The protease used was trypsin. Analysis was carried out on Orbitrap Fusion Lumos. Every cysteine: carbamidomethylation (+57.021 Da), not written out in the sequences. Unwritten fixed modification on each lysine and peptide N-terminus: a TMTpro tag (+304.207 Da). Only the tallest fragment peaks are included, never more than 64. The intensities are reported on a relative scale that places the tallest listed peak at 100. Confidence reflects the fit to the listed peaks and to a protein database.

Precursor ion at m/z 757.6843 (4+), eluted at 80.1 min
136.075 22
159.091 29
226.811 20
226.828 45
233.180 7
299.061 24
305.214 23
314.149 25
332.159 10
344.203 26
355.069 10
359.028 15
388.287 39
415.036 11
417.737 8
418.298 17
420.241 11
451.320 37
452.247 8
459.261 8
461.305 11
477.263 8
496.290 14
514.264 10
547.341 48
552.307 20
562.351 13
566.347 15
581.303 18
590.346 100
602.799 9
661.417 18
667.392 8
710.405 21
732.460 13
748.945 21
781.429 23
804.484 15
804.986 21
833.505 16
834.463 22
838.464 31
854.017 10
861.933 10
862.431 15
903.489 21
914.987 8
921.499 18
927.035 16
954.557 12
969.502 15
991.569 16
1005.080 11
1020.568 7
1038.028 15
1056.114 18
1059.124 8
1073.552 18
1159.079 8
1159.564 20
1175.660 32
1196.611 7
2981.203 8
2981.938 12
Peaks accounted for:
mz,ion
451.320,y1 +K
566.347,y2 +D
667.392,y3 +T
781.429,y4 +N
991.569,y6 +PL
496.290,y6^2
1175.660,y8 +PS
804.484,y9^2 +K
854.017,y10^2 +V
420.241,b1 +N[Deamidated]
477.263,b2 +G
590.346,b3 +L
834.463,b5 +PF
921.499,b6 +S
1020.568,b7 +V
927.035,b12^2
903.489,b6-18
562.351,a3
314.149,PFS-18 internal
332.159,PFS internal
661.417,EVK internal
732.460,AEVK internal
305.214,tag ion
804.986,y9^2 13C
Best candidate: N[Deamidated]GLPFSVTAEVKPSPLNTDK (99%)
Elemental formula: C118[13C]21H226N26[15N]6O41 | Precursor mass error: -1.0 ppm | Bond coverage: 14 of 19 | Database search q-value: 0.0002 | Protein: YARHG domain-containing protein (Bd2480, Q6MKC2) | Residues: 102-121 | Species: Bdellovibrio bacteriovorus | Order taken from the database: P4-F5, T8-E10, P13-S14, P15-L16